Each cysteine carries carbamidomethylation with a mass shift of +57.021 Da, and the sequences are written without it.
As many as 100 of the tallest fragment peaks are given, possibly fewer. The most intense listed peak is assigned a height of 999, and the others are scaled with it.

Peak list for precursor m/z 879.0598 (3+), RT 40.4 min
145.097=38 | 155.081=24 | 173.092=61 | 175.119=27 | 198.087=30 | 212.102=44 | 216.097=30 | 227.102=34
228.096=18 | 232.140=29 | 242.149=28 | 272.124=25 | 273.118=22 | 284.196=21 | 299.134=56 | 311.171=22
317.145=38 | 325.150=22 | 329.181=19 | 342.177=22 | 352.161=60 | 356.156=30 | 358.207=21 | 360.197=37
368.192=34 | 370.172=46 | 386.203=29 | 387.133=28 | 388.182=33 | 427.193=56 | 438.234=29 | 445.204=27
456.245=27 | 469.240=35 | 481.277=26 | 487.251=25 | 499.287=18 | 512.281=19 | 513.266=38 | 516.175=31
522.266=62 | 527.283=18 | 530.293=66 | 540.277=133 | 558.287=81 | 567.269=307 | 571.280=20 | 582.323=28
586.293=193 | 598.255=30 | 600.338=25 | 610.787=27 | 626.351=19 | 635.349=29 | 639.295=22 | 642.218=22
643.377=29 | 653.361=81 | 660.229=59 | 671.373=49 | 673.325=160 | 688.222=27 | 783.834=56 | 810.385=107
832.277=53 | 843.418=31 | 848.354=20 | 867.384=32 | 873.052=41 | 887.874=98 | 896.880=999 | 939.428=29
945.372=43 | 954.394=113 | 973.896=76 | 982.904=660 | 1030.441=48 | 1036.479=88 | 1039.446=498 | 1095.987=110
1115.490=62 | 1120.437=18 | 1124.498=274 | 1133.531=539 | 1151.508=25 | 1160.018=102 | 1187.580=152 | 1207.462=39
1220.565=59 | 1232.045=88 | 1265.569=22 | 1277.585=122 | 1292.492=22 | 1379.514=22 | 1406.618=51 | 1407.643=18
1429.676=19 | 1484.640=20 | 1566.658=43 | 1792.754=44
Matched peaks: 175.119 (y1) | 232.140 (y2) | 360.197 (y3) | 586.293 (y5) | 673.325 (y6) | 810.385 (y7) | 939.428 (y8) | 1036.479 (y9) | 1133.531 (y10) | 567.269 (y10++) | 1220.565 (y11) | 610.787 (y11++) | 1277.585 (y12) | 639.295 (y12++) | 1406.618 (y13) | 1566.658 (y14) | 783.834 (y14++) | 848.354 (y15++) | 1792.754 (y16) | 896.880 (y16++) | 954.394 (y17++) | 982.904 (y18++) | 1039.446 (y19++) | 1095.987 (y20++) | 1124.498 (y21++) | 1160.018 (y22++) | 1232.045 (y24++) | 173.092 (b2) | 317.145 (b4) | 388.182 (b5) | 445.204 (b6) | 558.287 (b7) | 671.373 (b8) | 843.418 (b10) | 887.874 (y16-H2O++) | 973.896 (y18-H2O++) | 1030.441 (y19-H2O++) | 1115.490 (y21-H2O++) | 1151.508 (y22-NH3++) | 155.081 (b2-H2O) | 212.102 (b3-H2O) | 299.134 (b4-H2O) | 370.172 (b5-H2O) | 427.193 (b6-H2O) | 540.277 (b7-H2O) | 653.361 (b8-H2O) | 1484.640 (b16-H2O) | 145.097 (a2) | 530.293 (a7) | 643.377 (a8) | 873.052 (precursor-H2O+++) | 198.087 (internal GSA-H2O) | 216.097 (internal GSA) | 227.102 (internal PE) | 242.149 (internal AGL) | 273.118 (internal GSAG) | 284.196 (internal GLL) | 329.181 (internal SAGL) | 387.133 (internal PEC) | 516.175 (internal PECE) | 660.229 (internal PECEGS)
Match: ATGSAGLLGDPECEGSPPEHSPEQGR
Certainty: 0.99
Mods: only the fixed ones | Formula: C107H167N33O43S | Theoretical neutral mass: 2634.1616 Da | Matched intensity: 84% | Bonds covered: 22 of 25 | Taxon: Homo sapiens | Stretches of unproven order: A1-T2, G3-S4, P22-E23

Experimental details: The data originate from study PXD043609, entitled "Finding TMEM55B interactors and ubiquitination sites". The material is from Homo sapiens. Sample details: strain: U2OS; material: cells; genotype: overexpression of TMEM55B-GFP; extract: GFP immunoprecipitation, gel bands. Cleaved with trypsin. Instrument used: Orbitrap Fusion Lumos. Fragmentation used: HCD.